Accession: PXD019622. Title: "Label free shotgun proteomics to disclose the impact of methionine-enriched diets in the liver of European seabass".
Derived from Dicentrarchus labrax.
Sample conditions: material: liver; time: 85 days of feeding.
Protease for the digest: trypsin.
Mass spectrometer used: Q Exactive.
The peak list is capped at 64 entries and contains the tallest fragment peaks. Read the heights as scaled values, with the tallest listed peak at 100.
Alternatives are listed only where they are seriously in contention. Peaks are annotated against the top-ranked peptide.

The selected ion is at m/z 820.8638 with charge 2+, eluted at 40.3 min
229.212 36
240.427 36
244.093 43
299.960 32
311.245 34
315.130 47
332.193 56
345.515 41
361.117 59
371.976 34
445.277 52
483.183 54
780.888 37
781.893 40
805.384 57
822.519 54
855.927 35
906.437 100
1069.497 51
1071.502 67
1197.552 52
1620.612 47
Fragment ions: 906.437 is y8 | 361.117 is int(C[Carbamidomethyl]EA) | 805.384 is y7 | 332.193 is y3 | 483.183 is b5-H2O | 445.277 is y4 | 1197.552 is y11 | 1069.497 is y9 | 315.130 is int(ADQ)
Sequence: EADQGAYTC[Carbamidomethyl]EAINAK
Estimated probability: 90%
Elemental formula: C67H105N19O27S; Calculated mass: 1639.7148 Da; Error: -1.1 ppm; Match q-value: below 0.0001; Order taken from the database: E1-Q4, G5-A6, C9-A11, N13-K15